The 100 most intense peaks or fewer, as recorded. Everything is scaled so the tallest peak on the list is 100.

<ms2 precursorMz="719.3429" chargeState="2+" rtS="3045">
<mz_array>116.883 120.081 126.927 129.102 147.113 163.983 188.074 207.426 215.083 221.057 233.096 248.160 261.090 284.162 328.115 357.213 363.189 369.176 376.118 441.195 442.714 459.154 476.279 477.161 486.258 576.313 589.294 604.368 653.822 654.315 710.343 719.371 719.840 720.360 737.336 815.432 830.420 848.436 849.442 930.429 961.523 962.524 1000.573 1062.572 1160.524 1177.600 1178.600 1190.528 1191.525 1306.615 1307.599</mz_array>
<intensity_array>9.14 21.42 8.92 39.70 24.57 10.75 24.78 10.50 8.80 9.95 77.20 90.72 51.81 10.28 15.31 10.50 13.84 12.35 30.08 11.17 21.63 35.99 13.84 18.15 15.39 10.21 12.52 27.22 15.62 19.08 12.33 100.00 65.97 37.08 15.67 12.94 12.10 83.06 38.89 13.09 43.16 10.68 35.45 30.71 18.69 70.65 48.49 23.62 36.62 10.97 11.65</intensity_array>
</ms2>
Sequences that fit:
1. MEDTIEDKLDTK [99%]
Precursor error: +0.5 ppm
Bond coverage: 10 of 11
From protein: Syntaxin-binding protein 1 (STXBP1, P61764)
Peptide ends: one end was not made by the enzyme
Order taken from the database: E6-D7
Ions assigned: y2+ (248.160), y7+ (848.436), a2+ (233.096), y10+ (1177.600), b2+ (261.090), y10+ M+1 (1178.600), y8+ (961.523), y1-H2O+ (129.102), y7+ M+1 (849.442), b4-H2O+ (459.154), y9+ (1062.572), b3+ (376.118), y5+ (604.368), y1+ (147.113), b10+ (1190.528), b4+ (477.161), y11++ (653.822), internal-IEDK (486.258), y3+ (363.189), y4+ (476.279), y10++ (589.294), prec-H2O++ (710.343), y7-H2O+ (830.420), y8+ M+1 (962.524), internal-DKL (357.213)

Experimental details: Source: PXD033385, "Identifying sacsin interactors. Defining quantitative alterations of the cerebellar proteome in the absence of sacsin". The study covers Homo sapiens and Mus musculus. Recorded for this sample: strain: C57BL/6; material: cerebellum; genotype: Sacs knockout; extract: whole tissue lysate (8 M urea); method: Orbitrap Exploris 480. enzyme=trypsin. The experiment used HCD for fragmentation.